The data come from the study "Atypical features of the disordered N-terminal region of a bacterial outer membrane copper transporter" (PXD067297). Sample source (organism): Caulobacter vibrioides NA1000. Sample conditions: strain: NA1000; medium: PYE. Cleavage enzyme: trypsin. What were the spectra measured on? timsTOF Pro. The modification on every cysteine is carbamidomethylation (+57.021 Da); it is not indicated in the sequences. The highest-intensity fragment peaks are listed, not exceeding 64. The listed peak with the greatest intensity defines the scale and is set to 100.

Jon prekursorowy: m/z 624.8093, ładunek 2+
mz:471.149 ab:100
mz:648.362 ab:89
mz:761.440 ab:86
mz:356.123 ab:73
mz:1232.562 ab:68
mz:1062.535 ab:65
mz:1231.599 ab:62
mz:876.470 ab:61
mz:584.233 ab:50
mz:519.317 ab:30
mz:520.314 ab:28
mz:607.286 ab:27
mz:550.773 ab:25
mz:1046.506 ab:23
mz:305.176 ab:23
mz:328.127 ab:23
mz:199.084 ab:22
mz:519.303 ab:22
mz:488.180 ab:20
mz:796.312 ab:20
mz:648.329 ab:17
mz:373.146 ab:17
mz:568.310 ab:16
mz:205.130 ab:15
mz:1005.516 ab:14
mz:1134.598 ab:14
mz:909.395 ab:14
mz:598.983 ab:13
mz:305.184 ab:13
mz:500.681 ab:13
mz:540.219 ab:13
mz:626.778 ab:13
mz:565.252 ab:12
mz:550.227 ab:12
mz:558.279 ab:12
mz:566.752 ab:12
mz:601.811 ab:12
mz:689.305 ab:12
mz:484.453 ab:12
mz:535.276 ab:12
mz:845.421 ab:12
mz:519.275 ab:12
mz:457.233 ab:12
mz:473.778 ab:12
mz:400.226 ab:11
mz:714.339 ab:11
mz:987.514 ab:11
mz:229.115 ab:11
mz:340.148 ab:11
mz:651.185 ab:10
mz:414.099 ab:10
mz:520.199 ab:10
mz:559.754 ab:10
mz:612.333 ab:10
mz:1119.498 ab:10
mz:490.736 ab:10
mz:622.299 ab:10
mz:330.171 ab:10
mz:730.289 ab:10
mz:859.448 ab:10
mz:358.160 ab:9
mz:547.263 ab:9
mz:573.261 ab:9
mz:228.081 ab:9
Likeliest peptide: WGEDLETITGK (confidence 99%)
PTMs: none; Formula: C55H85N13O20; Calculated monoisotopic mass: 1247.6034 Da; Error: +0.5 ppm; Backbone bonds with an ion: 7 of 10; Protein: Flavin prenyltransferase UbiX (ubiX, A0A0H3CD02); Protein positions: 192-202; Protein's organism: Caulobacter vibrioides; Observed mass: 1247.604 Da; Residues the ladder does not order: T7-I8, T9-K11
Peaks accounted for: y(3) = 305.184; internal EDL = 358.160; b(3) = 373.146; b(4) = 488.180; y(5) = 519.317; y(6) = 648.362; y(7) = 761.440; y(8)-NH3 = 859.448; y(8) = 876.470; y(9)-H2O = 987.514; y(9) = 1005.516; y(10) = 1062.535